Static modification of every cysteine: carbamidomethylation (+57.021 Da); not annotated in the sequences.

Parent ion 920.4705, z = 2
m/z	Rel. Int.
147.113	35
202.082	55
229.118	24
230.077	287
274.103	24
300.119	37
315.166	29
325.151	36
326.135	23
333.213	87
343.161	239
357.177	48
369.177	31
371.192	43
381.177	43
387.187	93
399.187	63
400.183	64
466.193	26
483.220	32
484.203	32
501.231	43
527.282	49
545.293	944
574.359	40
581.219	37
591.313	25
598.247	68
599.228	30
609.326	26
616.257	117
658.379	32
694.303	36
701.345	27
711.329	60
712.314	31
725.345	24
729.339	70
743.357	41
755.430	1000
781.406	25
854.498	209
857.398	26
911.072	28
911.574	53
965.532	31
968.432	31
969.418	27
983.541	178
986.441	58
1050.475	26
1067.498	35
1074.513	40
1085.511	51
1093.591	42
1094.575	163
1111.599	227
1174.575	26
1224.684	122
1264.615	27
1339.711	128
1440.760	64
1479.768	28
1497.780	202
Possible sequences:
1. NDLGTDIQEVPIPDSVK (confident)
Chemical formula: C79H130N20O30
Bonds covered: 13 of 16
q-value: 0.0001
Species: Synechocystis sp.
Measured neutral mass: 1838.926 Da
Annotated peaks: 147.113 y1 | 202.082 a2 | 229.118 int. DL | 230.077 b2 | 274.103 int. GTD | 300.119 int. PDS | 315.166 a3 | 325.151 b3-H2O | 326.135 b3-NH3 | 333.213 y3 | 343.161 b3 | 357.177 int. DIQ | 371.192 int. IQE | 387.187 int. DLGT | 399.187 int. PDSV | 400.183 b4 | 483.220 b5-H2O | 484.203 b5-NH3 | 501.231 b5 | 527.282 y5-H2O | 545.293 y5 | 598.247 b6-H2O | 599.228 b6-NH3 | 609.326 int. PIPDSV | 616.257 b6 | 658.379 y6 | 701.345 a7 | 711.329 b7-H2O | 712.314 b7-NH3 | 729.339 b7 | 755.430 y7 | 854.498 y8 | 857.398 b8 | 965.532 y9-H2O | 968.432 b9-H2O | 969.418 b9-NH3 | 983.541 y9 | 986.441 b9 | 1067.498 b10-H2O | 1085.511 b10 | 1093.591 y10-H2O | 1094.575 y10-NH3 | 1111.599 y10 | 1224.684 y11 | 1339.711 y12 | 1440.760 y13 | 1479.768 y14-H2O | 1497.780 y14

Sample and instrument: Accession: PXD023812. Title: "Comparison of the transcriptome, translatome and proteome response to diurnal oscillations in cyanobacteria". Sample: Synechocystis sp. PCC 6803 substr. GT-I. The sample: strain: PCC 6803 substrain GT-I; material: cells; medium: BG-11; setting: turbidostat photobioreactor, artificial day-night light regime, 7% CO2. Enzymatic digestion was performed using trypsin. Spectra from Q Exactive HF, fragmentation method HCD.